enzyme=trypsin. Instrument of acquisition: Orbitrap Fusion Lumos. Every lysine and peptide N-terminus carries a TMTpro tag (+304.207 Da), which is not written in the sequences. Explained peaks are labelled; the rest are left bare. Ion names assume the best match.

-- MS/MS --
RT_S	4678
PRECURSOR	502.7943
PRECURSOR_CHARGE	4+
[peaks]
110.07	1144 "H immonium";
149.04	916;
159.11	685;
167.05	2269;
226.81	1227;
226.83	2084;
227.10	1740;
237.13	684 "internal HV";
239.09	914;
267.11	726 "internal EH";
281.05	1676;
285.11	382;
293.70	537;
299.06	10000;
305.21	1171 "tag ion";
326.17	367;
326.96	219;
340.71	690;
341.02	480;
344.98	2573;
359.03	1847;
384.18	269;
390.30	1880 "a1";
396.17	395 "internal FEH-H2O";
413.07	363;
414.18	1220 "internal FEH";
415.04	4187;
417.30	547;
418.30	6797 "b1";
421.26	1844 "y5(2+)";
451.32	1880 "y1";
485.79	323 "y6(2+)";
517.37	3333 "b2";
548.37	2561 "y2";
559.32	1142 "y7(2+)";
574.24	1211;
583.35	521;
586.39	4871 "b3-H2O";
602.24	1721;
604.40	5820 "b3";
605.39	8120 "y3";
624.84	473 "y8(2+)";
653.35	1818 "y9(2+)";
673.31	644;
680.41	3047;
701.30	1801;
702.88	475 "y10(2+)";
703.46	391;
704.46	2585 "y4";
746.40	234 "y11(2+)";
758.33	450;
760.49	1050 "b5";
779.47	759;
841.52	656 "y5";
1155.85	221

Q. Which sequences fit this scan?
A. IVSVGMFEHVGPK
Conf.: very high